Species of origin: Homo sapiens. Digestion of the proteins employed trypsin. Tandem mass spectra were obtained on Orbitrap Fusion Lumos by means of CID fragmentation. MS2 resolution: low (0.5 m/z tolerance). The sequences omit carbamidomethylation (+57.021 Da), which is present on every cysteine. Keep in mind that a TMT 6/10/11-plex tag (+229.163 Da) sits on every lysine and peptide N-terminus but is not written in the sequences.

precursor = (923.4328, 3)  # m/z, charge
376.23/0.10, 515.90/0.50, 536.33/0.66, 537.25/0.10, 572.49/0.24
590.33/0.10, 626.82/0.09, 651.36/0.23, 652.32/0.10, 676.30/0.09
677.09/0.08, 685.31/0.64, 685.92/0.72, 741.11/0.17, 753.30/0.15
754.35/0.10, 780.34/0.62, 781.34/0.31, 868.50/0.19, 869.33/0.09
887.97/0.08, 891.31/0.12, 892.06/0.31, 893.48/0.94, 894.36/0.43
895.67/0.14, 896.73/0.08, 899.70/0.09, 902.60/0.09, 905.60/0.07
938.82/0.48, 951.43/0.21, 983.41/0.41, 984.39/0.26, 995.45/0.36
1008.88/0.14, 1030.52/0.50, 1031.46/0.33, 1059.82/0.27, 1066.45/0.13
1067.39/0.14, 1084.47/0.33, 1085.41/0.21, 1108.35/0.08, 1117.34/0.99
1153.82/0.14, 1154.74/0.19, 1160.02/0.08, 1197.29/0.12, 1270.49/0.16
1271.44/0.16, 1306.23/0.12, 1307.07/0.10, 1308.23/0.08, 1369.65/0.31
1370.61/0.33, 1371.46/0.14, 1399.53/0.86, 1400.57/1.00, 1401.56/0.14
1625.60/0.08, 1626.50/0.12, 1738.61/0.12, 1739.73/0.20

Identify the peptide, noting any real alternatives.
GYTSDDDTWEPEIHLEDCK
Certainty: 0.99

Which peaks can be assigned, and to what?
b17²⁺ = 1117.34, y5 = 893.48, b10 = 1399.53, y2 = 536.33, y9²⁺ = 685.31, y4 = 780.34, y6 = 1030.52, y6²⁺ = 515.90, b14²⁺ = 938.82, y5 13C = 894.36, b7 = 983.41, b15²⁺ = 995.45, b8 = 1084.47, y6 13C = 1031.46, y9 13C = 1370.61, y9 = 1369.65, y4 13C = 781.34, b16²⁺ = 1059.82, b7 13C = 984.39, y7²⁺ = 572.49, y3 = 651.36, y13²⁺ = 951.43, b8 13C = 1085.41, b6 = 868.50, y10-H2O²⁺ = 741.11, b9 = 1270.49, b5 = 753.30, y14²⁺ = 1008.88, b8-H2O or y15²⁺ = 1066.45, b18²⁺ = 1197.29, y1 = 376.23, y2 13C = 537.25, b5 13C = 754.35, y3 13C = 652.32, y9-H2O²⁺ = 676.30, b6 13C = 869.33, b9-H2O²⁺ = 626.82, y17²⁺ = 1160.02, b12 = 1625.60

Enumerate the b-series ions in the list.
b5, b6, b7, b8, b9, b10, b12, b14, b15, b16, b17 and b18.

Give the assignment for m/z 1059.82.
Ion b16²⁺ is the peak at m/z 1059.82: the first 16 residues (GYTSDDDTWEPEIHLE), charge 2+.

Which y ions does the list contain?
y1, y2, y3, y4, y5, y6, y7, y9, y13, y14 and y17.